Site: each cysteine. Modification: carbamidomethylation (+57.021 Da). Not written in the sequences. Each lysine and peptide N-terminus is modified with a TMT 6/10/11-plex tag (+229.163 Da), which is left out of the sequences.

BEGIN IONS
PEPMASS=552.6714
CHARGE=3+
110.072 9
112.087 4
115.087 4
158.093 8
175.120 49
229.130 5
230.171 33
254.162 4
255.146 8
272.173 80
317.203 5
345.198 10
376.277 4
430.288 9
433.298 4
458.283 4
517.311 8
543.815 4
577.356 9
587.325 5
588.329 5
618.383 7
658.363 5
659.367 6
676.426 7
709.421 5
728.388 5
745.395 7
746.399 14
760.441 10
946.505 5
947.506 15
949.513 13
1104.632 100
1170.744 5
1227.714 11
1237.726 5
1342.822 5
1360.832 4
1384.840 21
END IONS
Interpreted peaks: y2 272.173 | y1 175.120 | intact tag 230.171 | b8 1384.840 | b3 577.356 | imm. H 110.072 | b2 430.288 | y1-17 158.093 | y2-17 255.146 | b4 676.426 | b1 317.203 | b6 1170.744 | int. HKVD 709.421 | imm. R-17 112.087 | y2-18 254.162
Peptide matches:
1. SLFVHKVDPR (secure, 99%)
Elemental formula: C71[13C]8H128N18[15N]2O18
Theoretical neutral mass: 1654.9925 Da
Error: -0.1 ppm
Bonds covered: 7 of 9
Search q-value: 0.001
Precursor neutral mass: 1654.992 Da

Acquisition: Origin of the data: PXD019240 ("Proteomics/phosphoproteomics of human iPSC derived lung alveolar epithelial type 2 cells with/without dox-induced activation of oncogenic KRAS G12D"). The specimen is from Homo sapiens. Conditions of this sample: strain: iPSC line with NKX2-1 GFP and SFTPC tdTomato reporters; material: iPSC-derived alveolar epithelial type 2 cells; genotype: doxycycline-inducible KRAS G12D in AAVS1; extract: whole proteome; tmt mix: doxycycline vs vehicle. The protein sample was treated with trypsin for digestion. Data were collected on Q Exactive HF-X. Multiply charged fragments may be listed at their singly charged m/z, since the data were charge-deconvoluted.